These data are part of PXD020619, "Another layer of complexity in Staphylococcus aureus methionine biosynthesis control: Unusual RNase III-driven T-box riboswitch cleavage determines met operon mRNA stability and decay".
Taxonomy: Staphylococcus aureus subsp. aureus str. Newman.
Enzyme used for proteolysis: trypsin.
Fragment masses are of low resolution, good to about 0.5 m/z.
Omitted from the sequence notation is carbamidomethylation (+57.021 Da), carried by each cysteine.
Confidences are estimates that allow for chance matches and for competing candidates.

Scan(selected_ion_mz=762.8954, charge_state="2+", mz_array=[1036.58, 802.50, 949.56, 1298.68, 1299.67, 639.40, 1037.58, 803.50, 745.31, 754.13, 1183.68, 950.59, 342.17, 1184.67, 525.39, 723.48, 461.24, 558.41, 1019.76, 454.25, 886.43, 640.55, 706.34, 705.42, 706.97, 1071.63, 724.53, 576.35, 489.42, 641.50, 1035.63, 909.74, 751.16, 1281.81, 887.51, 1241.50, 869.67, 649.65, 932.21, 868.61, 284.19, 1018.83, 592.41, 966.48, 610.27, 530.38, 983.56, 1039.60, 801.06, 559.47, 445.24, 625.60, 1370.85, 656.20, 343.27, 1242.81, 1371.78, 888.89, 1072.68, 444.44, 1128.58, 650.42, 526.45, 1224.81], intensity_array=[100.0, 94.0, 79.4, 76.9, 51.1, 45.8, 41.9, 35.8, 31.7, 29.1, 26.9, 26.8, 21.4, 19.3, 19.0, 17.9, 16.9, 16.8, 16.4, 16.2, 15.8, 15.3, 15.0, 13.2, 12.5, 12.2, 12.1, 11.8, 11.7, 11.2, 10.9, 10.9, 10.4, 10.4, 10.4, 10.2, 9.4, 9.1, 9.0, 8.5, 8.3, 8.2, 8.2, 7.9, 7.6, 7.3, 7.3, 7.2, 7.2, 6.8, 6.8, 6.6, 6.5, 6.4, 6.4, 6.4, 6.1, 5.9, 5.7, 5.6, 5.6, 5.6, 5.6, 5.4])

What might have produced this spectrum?
ILDFSFYNAGIEK(+8)
Assignment confidence: secure

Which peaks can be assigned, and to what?
* 1036.58 = y9
* 802.50 = y7
* 949.56 = y8
* 1298.68 = y11
* 1299.67 = y11 13C
* 639.40 = y6
* 1037.58 = y9 13C
* 803.50 = y7 13C
* 754.13 = precursor-H2O^2+
* 1183.68 = y10
* 950.59 = y8 13C
* 342.17 = b3
* 1184.67 = y10 13C
* 525.39 = y5
* 723.48 = b6
* 461.24 = a4
* 558.41 = b5-H2O
* 454.25 = y4
* 886.43 = b7
* 640.55 = y6 13C
* 705.42 = b6-H2O
* 1071.63 = b9
* 576.35 = b5
* 489.42 = b4
* 887.51 = b7 13C
* 284.19 = y2
* 592.41 = y10^2+
* 983.56 = b8-NH3
* 559.47 = b5-H2O 13C
* 1370.85 = b12
* 1371.78 = b12 13C
* 1072.68 = b9 13C
* 1128.58 = b10
* 526.45 = y5 13C

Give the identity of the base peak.
The m/z 1036.58 peak is y9, meaning the last 9 residues (SFYNAGIEK), charge 1+.

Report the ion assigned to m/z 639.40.
The ion y6 gives the peak at m/z 639.40; it corresponds to the last 6 residues (NAGIEK), charge 1+.

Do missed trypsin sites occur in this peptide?
No site was missed.

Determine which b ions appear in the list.
b3, b4, b5, b6, b7, b9, b10 and b12.